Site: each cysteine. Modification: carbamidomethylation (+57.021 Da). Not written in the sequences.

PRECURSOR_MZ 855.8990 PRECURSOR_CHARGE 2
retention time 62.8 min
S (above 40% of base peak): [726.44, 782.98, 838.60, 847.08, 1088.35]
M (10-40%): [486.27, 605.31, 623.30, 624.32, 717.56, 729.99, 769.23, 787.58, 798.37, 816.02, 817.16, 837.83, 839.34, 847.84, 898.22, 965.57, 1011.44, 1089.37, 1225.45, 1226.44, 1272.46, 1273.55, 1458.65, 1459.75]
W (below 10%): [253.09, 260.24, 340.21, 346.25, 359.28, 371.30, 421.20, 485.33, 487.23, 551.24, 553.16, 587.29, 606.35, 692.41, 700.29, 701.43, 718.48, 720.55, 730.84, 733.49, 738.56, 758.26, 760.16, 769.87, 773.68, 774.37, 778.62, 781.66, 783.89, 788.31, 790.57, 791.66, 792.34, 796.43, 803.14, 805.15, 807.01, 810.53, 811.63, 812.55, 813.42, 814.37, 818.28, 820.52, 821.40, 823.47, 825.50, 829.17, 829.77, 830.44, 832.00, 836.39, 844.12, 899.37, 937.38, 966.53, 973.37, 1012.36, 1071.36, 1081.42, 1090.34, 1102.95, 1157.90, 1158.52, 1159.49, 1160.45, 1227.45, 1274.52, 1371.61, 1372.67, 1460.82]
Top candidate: HDSVNFICDHPEIK
Reliability: 99%
Monoisotopic mass: 1709.7832 Da; Backbone bonds with an ion: 12 of 13; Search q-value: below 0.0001; Residues whose order the peaks leave open: P11-E12
Peak assignments: 253.09 b2; 260.24 y2; 340.21 b3; 421.20 b4-18; 486.27 y4; 487.23 y4 isotope; 553.16 b5; 605.31 y5-18; 623.30 y5; 624.32 y5 isotope; 700.29 b6; 701.43 b6 isotope; 726.44 b12^2+; 729.99 y12^2+; 782.98 b13^2+; 787.58 y13^2+; 813.42 b7; 814.37 b7 isotope; 847.08 prec-18^2+; 898.22 y7; 899.37 y7 isotope; 973.37 b8; 1011.44 y8; 1012.36 y8 isotope; 1071.36 b9-17; 1088.35 b9; 1089.37 b9 isotope; 1158.52 y9; 1159.49 y9 isotope; 1225.45 b10; 1226.44 b10 isotope; 1272.46 y10; 1273.55 y10 isotope; 1371.61 y11; 1372.67 y11 isotope; 1458.65 y12; 1459.75 y12 isotope

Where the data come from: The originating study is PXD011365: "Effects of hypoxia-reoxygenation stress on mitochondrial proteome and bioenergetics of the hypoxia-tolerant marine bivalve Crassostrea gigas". Taxonomy: Magallana gigas. Protein digestion was performed with trypsin. The fragments were produced by CID. Fragments were measured at unit resolution, so match them within 0.5 m/z.